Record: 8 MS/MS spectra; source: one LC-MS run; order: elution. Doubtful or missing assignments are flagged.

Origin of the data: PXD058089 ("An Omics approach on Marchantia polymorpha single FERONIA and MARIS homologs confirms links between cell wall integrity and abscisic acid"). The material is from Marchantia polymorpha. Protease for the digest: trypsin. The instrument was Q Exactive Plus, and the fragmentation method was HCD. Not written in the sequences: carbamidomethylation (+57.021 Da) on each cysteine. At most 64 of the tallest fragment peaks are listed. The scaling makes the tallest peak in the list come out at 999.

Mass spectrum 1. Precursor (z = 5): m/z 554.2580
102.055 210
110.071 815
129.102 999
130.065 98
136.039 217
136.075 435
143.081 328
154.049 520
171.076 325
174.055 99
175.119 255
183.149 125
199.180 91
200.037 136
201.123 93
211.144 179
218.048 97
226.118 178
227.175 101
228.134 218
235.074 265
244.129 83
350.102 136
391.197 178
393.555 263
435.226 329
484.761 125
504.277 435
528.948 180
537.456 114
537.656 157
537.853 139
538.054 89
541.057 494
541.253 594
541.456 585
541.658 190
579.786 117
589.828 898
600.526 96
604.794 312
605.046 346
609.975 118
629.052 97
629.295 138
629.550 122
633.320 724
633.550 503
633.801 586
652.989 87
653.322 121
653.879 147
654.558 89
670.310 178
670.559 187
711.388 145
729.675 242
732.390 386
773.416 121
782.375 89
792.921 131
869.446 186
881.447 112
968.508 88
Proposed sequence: SM[Oxidation]DTKDDENEYDKPIVHVESIER via the M+2 peak
Match confidence: strong, 95%
Also possible: -
Peak labels:
102.055 210 imm E
110.071 815 imm H
129.102 999 none
130.065 98 none
136.039 217 none
136.075 435 imm Y
143.081 328 none
154.049 520 none
171.076 325 b2-CH4SO+
174.055 99 none
175.119 255 y1+
183.149 125 none
199.180 91 none
200.037 136 none
201.123 93 none
211.144 179 none
218.048 97 none
226.118 178 none
227.175 101 none
228.134 218 none
235.074 265 b2+
244.129 83 y4-NH3++
350.102 136 b3+
391.197 178 none
393.555 263 y10+++
435.226 329 y7++
484.761 125 y8++
504.277 435 y4+
528.948 180 y13+++
537.456 114 none
537.656 157 none
537.853 139 none
538.054 89 none
541.057 494 p-CH4SO^5
541.253 594 p-CH4SO^5 iso1
541.456 585 p-CH4SO^5 iso2
541.658 190 p-CH4SO^5 iso3
579.786 117 none
589.828 898 y10++
600.526 96 none
604.794 312 none
605.046 346 none
609.975 118 y15+++
629.052 97 none
629.295 138 none
629.550 122 none
633.320 724 y5+
633.550 503 none
633.801 586 none
652.989 87 y16+++
653.322 121 y16+++ iso1
653.879 147 y11++
654.558 89 none
670.310 178 none
670.559 187 none
711.388 145 y12++
729.675 242 y18+++
732.390 386 y6+
773.416 121 none
782.375 89 none
792.921 131 y13++
869.446 186 y7+
881.447 112 none
968.508 88 y8+

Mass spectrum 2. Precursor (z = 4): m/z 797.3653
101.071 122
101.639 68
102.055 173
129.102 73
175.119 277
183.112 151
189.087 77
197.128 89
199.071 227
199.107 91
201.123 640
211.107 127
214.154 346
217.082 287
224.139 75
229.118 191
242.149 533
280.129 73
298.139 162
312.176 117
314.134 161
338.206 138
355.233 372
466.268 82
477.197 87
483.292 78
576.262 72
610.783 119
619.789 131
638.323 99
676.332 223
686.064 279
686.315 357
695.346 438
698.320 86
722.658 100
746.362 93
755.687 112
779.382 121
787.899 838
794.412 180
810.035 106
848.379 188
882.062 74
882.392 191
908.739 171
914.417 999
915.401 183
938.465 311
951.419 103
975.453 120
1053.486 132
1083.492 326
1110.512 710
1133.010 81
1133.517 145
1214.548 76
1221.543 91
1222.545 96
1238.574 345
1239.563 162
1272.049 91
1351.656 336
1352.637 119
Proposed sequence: EVSEPTDYVSESHNSNVENELKEQEHR via the M+1 peak
Match confidence: strong, 90%
Also possible: -
Peak labels:
101.071 122 imm Q
101.639 68 none
102.055 173 a1+
129.102 73 none
175.119 277 y1+
183.112 151 none
189.087 77 none
197.128 89 none
199.071 227 none
199.107 91 none
201.123 640 a2+
211.107 127 b2-H2O+
214.154 346 none
217.082 287 none
224.139 75 none
229.118 191 b2+
242.149 533 none
280.129 73 none
298.139 162 b3-H2O+
312.176 117 y2+
314.134 161 int(SEP)
338.206 138 none
355.233 372 none
466.268 82 none
477.197 87 int(PTDY)
483.292 78 none
576.262 72 int(PTDYV)
610.783 119 none
619.789 131 none
638.323 99 none
676.332 223 none
686.064 279 none
686.315 357 none
695.346 438 none
698.320 86 y5+
722.658 100 y18+++
746.362 93 none
755.687 112 y19+++
779.382 121 none
787.899 838 none
794.412 180 none
810.035 106 y20+++
848.379 188 y21+++
882.062 74 y22+++
882.392 191 y22+++ iso1
908.739 171 none
914.417 999 y23+++
915.401 183 none
938.465 311 none
951.419 103 none
975.453 120 y16++
1053.486 132 none
1083.492 326 y18++
1110.512 710 none
1133.010 81 y19++
1133.517 145 y19++ iso1
1214.548 76 y20++
1221.543 91 none
1222.545 96 none
1238.574 345 none
1239.563 162 none
1272.049 91 y21++
1351.656 336 none
1352.637 119 none

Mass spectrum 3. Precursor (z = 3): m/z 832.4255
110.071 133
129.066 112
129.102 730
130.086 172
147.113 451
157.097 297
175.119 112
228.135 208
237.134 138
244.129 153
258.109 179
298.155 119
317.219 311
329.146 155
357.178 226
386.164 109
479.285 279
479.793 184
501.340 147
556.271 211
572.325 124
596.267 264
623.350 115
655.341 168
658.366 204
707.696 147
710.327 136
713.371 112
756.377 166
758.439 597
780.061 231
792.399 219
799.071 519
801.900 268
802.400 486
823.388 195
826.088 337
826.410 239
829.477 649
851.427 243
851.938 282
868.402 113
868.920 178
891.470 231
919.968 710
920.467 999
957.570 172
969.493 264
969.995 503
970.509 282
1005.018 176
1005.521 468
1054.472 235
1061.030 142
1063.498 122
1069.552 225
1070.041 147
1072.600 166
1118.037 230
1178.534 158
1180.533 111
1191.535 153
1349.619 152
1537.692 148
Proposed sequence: VGAEQAVHVGDDATADKAGAEALGIK via the M+2 peak
Match confidence: very strong, 99%
Also possible: -
Peak labels:
110.071 133 imm H
129.066 112 int(GA)
129.102 730 a2+
130.086 172 y1-NH3+
147.113 451 y1+
157.097 297 b2+
175.119 112 none
228.135 208 b3+
237.134 138 int(VH)
244.129 153 int(DK)
258.109 179 int(EQ)
298.155 119 none
317.219 311 y3+
329.146 155 int(AEQ)
357.178 226 b4+
386.164 109 int(GAEQ)
479.285 279 y10++
479.793 184 none
501.340 147 y5+
556.271 211 b6+
572.325 124 y12++
596.267 264 none
623.350 115 none
655.341 168 b7+
658.366 204 y14++
707.696 147 none
710.327 136 none
713.371 112 none
756.377 166 none
758.439 597 y8+
780.061 231 none
792.399 219 b8+
799.071 519 none
801.900 268 y17++
802.400 486 y17++ iso1
823.388 195 none
826.088 337 p-NH3+++
826.410 239 none
829.477 649 y9+
851.427 243 y18++
851.938 282 none
868.402 113 b18++
868.920 178 none
891.470 231 b9+
919.968 710 y19++
920.467 999 y19++ iso1
957.570 172 y10+
969.493 264 y20++
969.995 503 y20++ iso1
970.509 282 none
1005.018 176 y21++
1005.521 468 y21++ iso1
1054.472 235 none
1061.030 142 none
1063.498 122 b11+
1069.552 225 none
1070.041 147 none
1072.600 166 y11+
1118.037 230 none
1178.534 158 b12+
1180.533 111 none
1191.535 153 none
1349.619 152 none
1537.692 148 none

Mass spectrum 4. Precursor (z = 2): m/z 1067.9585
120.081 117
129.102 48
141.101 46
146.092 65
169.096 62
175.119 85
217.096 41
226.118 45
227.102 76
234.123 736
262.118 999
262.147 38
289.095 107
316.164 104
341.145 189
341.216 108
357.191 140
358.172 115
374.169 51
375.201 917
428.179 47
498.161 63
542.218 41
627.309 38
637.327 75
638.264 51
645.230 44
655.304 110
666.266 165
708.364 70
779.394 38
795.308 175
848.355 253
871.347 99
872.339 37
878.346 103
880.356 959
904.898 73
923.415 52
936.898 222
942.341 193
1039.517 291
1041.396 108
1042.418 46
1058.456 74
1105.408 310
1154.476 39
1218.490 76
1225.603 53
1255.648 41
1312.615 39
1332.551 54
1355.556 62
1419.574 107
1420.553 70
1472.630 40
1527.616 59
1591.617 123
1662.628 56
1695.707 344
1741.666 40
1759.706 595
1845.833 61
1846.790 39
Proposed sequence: QCPEFCSWPYAAGGFQTK via the M+1 peak
Match confidence: strong, 85%
Also possible: -
Peak labels:
120.081 117 imm F
129.102 48 y1-H2O+
141.101 46 none
146.092 65 none
169.096 62 none
175.119 85 none
217.096 41 none
226.118 45 none
227.102 76 none
234.123 736 none
262.118 999 none
262.147 38 none
289.095 107 b2+
316.164 104 none
341.145 189 none
341.216 108 none
357.191 140 none
358.172 115 none
374.169 51 none
375.201 917 none
428.179 47 none
498.161 63 b4-NH3+
542.218 41 none
627.309 38 none
637.327 75 y6+
638.264 51 none
645.230 44 b5-NH3+
655.304 110 none
666.266 165 none
708.364 70 y7+
779.394 38 y8+
795.308 175 none
848.355 253 none
871.347 99 none
872.339 37 none
878.346 103 none
880.356 959 none
904.898 73 none
923.415 52 y16++
936.898 222 none
942.341 193 none
1039.517 291 y10+
1041.396 108 none
1042.418 46 none
1058.456 74 p-H2O++
1105.408 310 none
1154.476 39 none
1218.490 76 none
1225.603 53 y11+
1255.648 41 none
1312.615 39 y12+
1332.551 54 none
1355.556 62 none
1419.574 107 none
1420.553 70 none
1472.630 40 none
1527.616 59 none
1591.617 123 none
1662.628 56 none
1695.707 344 none
1741.666 40 b15-NH3+
1759.706 595 none
1845.833 61 y16+
1846.790 39 none

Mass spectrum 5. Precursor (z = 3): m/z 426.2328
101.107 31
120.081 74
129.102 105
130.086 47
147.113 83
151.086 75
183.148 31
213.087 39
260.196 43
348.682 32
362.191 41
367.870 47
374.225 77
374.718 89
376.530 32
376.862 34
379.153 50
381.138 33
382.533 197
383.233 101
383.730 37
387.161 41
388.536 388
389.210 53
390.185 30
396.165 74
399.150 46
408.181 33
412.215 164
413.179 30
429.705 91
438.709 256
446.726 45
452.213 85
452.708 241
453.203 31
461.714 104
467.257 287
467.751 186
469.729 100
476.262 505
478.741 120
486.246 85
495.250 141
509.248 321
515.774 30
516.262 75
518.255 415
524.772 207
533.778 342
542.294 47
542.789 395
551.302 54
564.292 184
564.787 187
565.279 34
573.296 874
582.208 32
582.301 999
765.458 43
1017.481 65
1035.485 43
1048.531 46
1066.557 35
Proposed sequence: unknown

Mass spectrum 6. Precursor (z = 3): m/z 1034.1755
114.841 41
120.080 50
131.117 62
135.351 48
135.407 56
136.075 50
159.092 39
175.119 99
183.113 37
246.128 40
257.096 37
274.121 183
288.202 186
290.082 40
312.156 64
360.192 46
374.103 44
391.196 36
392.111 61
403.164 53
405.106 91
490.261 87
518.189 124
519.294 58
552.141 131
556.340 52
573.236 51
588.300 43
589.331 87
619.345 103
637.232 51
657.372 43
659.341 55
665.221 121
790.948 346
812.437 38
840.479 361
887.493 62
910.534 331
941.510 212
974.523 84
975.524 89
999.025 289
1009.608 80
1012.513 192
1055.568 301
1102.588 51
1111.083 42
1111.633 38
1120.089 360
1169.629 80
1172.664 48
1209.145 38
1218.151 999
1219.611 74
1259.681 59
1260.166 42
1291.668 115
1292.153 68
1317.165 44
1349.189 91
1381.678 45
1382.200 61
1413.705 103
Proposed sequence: ICEDM[Oxidation]PVELDSDVPGLSDRPINVFLPR via the M+1 peak
Match confidence: very strong, 99%
Also possible: -
Peak labels:
114.841 41 none
120.080 50 imm F
131.117 62 none
135.351 48 none
135.407 56 none
136.075 50 none
159.092 39 none
175.119 99 y1+
183.113 37 none
246.128 40 a2+
257.096 37 none
274.121 183 b2+
288.202 186 none
290.082 40 int(CE)
312.156 64 int(DVP)
360.192 46 none
374.103 44 int(EDM[Oxidation]-H2O)
391.196 36 none
392.111 61 int(EDM[Oxidation])
403.164 53 b3+
405.106 91 int(CED)
490.261 87 none
518.189 124 b4+
519.294 58 none
552.141 131 int(CEDM[Oxidation])
556.340 52 y9++
573.236 51 none
588.300 43 none
589.331 87 none
619.345 103 none
637.232 51 a5+
657.372 43 y11++
659.341 55 none
665.221 121 b5+
790.948 346 y14++
812.437 38 none
840.479 361 y15++
887.493 62 none
910.534 331 none
941.510 212 y17++
974.523 84 none
975.524 89 none
999.025 289 y18++
1009.608 80 none
1012.513 192 p-CH4SO+++
1055.568 301 y19++
1102.588 51 none
1111.083 42 y20-H2O++
1111.633 38 none
1120.089 360 y20++
1169.629 80 y21++
1172.664 48 none
1209.145 38 y22-H2O++
1218.151 999 y22++
1219.611 74 none
1259.681 59 none
1260.166 42 none
1291.668 115 y23++
1292.153 68 none
1317.165 44 none
1349.189 91 y24++
1381.678 45 none
1382.200 61 none
1413.705 103 y25++

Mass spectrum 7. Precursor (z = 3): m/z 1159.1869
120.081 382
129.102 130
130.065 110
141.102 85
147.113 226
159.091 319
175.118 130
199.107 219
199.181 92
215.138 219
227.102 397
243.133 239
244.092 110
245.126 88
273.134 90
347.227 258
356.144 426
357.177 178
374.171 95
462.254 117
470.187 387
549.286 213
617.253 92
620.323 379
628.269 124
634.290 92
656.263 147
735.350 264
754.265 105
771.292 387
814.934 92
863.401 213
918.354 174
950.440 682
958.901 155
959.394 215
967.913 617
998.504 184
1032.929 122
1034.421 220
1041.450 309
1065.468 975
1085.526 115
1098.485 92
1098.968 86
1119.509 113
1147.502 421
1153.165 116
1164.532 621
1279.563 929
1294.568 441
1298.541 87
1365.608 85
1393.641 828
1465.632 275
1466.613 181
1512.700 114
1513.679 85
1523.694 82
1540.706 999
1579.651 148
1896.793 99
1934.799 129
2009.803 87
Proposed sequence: LENFYDDHLFVFPEENWDVDSQDASDSLK via the M+1 peak
Match confidence: very strong, 99%
Also possible: -
Peak labels:
120.081 382 imm F
129.102 130 y1-H2O+
130.065 110 none
141.102 85 none
147.113 226 y1+
159.091 319 imm W
175.118 130 none
199.107 219 int(PE-CO)
199.181 92 none
215.138 219 a2+
227.102 397 int(PE)
243.133 239 b2+
244.092 110 int(EN)
245.126 88 int(FP)
273.134 90 none
347.227 258 y3+
356.144 426 int(PEE)
357.177 178 b3+
374.171 95 int(FPE)
462.254 117 y4+
470.187 387 int(PEEN)
549.286 213 y5+
617.253 92 none
620.323 379 y6+
628.269 124 none
634.290 92 none
656.263 147 int(PEENW)
735.350 264 y7+
754.265 105 none
771.292 387 int(PEENWD)
814.934 92 none
863.401 213 y8+
918.354 174 none
950.440 682 y9+
958.901 155 y17-H2O++
959.394 215 y17-NH3++
967.913 617 y17++
998.504 184 none
1032.929 122 y18-NH3++
1034.421 220 b8+
1041.450 309 y18++
1065.468 975 y10+
1085.526 115 none
1098.485 92 b17++
1098.968 86 none
1119.509 113 a9+
1147.502 421 b9+
1153.165 116 p-NH3+++
1164.532 621 y11+
1279.563 929 y12+
1294.568 441 b10+
1298.541 87 none
1365.608 85 none
1393.641 828 b11+
1465.632 275 y13+
1466.613 181 none
1512.700 114 none
1513.679 85 none
1523.694 82 b12-NH3+
1540.706 999 b12+
1579.651 148 none
1896.793 99 none
1934.799 129 none
2009.803 87 none

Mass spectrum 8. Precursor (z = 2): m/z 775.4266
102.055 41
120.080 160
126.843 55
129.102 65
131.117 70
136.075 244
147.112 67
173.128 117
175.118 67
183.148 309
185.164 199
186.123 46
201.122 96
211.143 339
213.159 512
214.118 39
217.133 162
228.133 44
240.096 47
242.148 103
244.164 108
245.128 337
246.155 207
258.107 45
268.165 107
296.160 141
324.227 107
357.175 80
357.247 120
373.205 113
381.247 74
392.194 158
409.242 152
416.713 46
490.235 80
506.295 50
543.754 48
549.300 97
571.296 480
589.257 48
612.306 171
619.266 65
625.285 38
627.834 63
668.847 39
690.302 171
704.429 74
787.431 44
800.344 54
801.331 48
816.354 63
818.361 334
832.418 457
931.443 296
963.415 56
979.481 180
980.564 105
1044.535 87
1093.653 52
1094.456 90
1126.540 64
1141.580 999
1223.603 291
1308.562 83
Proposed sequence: VLLPFFPADGTFPK via the M+1 peak
Match confidence: very strong, 99%
Also possible: -
Peak labels:
102.055 41 none
120.080 160 imm F
126.843 55 none
129.102 65 y1-H2O+
131.117 70 none
136.075 244 none
147.112 67 y1+
173.128 117 none
175.118 67 none
183.148 309 none
185.164 199 a2+
186.123 46 none
201.122 96 none
211.143 339 none
213.159 512 b2+
214.118 39 none
217.133 162 none
228.133 44 none
240.096 47 none
242.148 103 none
244.164 108 y2+
245.128 337 none
246.155 207 none
258.107 45 none
268.165 107 none
296.160 141 none
324.227 107 int(LLP)
357.175 80 none
357.247 120 none
373.205 113 none
381.247 74 none
392.194 158 int(PFF)
409.242 152 none
416.713 46 y8++
490.235 80 none
506.295 50 none
543.754 48 none
549.300 97 y5+
571.296 480 none
589.257 48 int(PADGTF)
612.306 171 y11++
619.266 65 none
625.285 38 none
627.834 63 none
668.847 39 y12++
690.302 171 none
704.429 74 none
787.431 44 none
800.344 54 none
801.331 48 none
816.354 63 none
818.361 334 none
832.418 457 y8+
931.443 296 none
963.415 56 none
979.481 180 y9+
980.564 105 none
1044.535 87 none
1093.653 52 none
1094.456 90 none
1126.540 64 none
1141.580 999 none
1223.603 291 y11+
1308.562 83 none